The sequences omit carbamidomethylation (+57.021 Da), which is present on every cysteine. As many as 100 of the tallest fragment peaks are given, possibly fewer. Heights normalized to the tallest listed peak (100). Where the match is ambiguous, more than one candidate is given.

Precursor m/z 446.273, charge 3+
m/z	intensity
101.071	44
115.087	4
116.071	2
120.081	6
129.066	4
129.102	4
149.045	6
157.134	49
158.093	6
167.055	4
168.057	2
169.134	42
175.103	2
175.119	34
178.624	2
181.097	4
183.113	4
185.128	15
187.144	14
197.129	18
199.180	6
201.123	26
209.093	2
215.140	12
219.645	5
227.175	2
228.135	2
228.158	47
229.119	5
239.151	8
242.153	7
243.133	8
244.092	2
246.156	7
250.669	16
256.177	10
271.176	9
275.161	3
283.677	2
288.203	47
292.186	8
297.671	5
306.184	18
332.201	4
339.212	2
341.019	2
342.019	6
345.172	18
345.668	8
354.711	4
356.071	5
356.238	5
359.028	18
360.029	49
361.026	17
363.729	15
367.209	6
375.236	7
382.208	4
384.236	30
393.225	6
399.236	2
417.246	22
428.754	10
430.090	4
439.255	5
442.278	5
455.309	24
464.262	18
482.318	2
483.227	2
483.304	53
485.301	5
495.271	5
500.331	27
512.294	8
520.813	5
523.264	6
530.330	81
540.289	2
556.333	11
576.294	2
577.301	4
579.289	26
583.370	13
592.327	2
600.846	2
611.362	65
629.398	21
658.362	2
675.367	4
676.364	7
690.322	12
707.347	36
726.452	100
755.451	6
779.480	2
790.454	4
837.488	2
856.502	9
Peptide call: VRQVQPVIELR - very high
Modifications: none
Matched intensity: 54%
Backbone bonds with an ion: 9 of 10
Source protein: Type 1 encapsulin shell protein (FRAAL4503, Q0RH88)
Residues: 70-80
Residues the ladder does not order: V1-R2
Fragment matches:
y6	726.452
y4	530.330
b5	611.362
b4	483.304
y2	288.203
Imm-Q	101.071
internal PV-CO	169.134
y1	175.119
b3	384.236
a4	455.309
y3	417.246
y5	629.398
b5++	306.184
internal PV	197.129
y6++	363.729
a5	583.370
internal IE-CO	215.140
b2	256.177
y2-NH3	271.176
internal RQVQ	512.294
internal IE	243.133
b2-NH3	239.151
b4++	242.153
b3-NH3	367.209
y1-NH3	158.093
internal PVIE	439.255
a3	356.238
b5-NH3++	297.671
b6++	354.711
b7-NH3	790.454
y3-H2O	399.236
internal QV	228.135
y7-NH3	837.488

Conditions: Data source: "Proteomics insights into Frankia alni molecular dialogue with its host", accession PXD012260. The sample material stems from Frankia alni ACN14a. Sample conditions: strain: ACN14a. Digested with trypsin. Recorded on Q Exactive.